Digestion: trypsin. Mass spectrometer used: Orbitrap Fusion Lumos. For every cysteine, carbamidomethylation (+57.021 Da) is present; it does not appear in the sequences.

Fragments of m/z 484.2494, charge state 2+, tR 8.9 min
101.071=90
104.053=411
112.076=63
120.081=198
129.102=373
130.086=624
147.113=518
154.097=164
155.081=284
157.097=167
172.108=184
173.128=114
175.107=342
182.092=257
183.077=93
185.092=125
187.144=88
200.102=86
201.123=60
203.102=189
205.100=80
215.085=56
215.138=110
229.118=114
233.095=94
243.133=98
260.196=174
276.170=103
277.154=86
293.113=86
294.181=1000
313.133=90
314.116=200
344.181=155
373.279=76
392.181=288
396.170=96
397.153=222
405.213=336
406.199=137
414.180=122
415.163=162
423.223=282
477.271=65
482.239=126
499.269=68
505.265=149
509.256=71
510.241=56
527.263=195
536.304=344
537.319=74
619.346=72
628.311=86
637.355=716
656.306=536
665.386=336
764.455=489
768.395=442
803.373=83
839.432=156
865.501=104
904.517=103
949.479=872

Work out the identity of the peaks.
147.113 y1 +K, 294.181 y2 +F, 423.223 y3 +E, 536.304 y4 +L, 637.355 y5 +T, 768.395 y6 +M, 839.432 y7 +A, 200.102 b2 +QA, 129.102 y1-H2O, 130.086 y1-NH3, 276.170 y2-H2O, 277.154 y2-NH3, 405.213 y3-H2O, 406.199 y3-NH3, 619.346 y5-H2O, 182.092 b2-H2O, 183.077 b2-NH3, 313.133 b3-H2O, 314.116 b3-NH3, 414.180 b4-H2O, 415.163 b4-NH3, 527.263 b5-H2O, 656.306 b6-H2O, 803.373 b7-H2O, 101.071 a1, 172.108 a2, 187.144 internal TL-CO, 205.100 internal MT-CO, 215.085 internal MT-H2O, 215.138 internal TL, 233.095 internal MT, 243.133 internal LE, 344.181 internal TLE, 104.053 M immonium, 120.081 F immonium

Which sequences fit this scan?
{"QAMTLEFK": "firm, 99%"}

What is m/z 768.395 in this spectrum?
m/z 768.395 is due to y6, that is, the last 6 residues (MTLEFK), charge 1+.

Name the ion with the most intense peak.
That peak, m/z 294.181, is y2: the last 2 residues (FK), charge 1+.

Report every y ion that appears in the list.
y1, y2, y3, y4, y5, y6 and y7.

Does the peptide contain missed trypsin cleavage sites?
The peptide contains none.